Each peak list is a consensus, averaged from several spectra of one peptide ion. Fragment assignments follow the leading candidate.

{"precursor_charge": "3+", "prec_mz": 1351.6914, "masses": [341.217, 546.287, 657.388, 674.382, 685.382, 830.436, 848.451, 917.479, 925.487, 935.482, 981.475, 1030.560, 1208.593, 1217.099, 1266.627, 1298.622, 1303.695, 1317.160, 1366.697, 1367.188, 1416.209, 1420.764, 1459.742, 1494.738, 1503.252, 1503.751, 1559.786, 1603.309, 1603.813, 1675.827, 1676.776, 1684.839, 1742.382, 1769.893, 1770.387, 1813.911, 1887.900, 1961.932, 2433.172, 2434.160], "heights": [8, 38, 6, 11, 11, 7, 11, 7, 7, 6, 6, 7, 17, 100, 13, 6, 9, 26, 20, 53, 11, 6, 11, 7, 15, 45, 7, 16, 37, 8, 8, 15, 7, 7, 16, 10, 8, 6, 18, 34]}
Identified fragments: y5 (546.29), y6 +K (674.38), y8 +NH (925.49), y11 +C[Carbamidomethyl]NV (1298.62), y14 +TYI (1675.83), y17 +GTQ (1961.93), y17++ (981.48), y22 (2433.17), y22++ (1217.10), y23++ +V (1266.63), y24++ +T (1317.16), y25++ +V (1366.70), y26++ +V (1416.21), y27++ +S (1459.74), y28++ +S (1503.25), y29++ +L (1559.79), y30++ +S (1603.31), y31++ +Y (1684.84), y33++ +GL (1769.89), b3 +VLQ (341.22), b7 (685.38), b8 +Y (848.45), b9 +S (935.48), b14 (1420.76), y16-NH3 (1887.90), y22-NH3++ (1208.59), y28-NH3++ (1494.74), b8-H2O (830.44), b9-H2O (917.48), b10-H2O (1030.56), b13-H2O (1303.70), a7 (657.39), y25++ M+1 (1367.19), y28++ M+1 (1503.75), y30++ M+1 (1603.81), y33++ M+1 (1770.39), y22 M+1 (2434.16)
Top candidate: VLQSSGLYSLSSVVTVPSSSLGTQTYIC[Carbamidomethyl]NVNHKPSNTK (confidence 0.90)
Elemental formula: C175H286N48O60S
Cleavages seen: 18 of 37

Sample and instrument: Fragmented by HCD.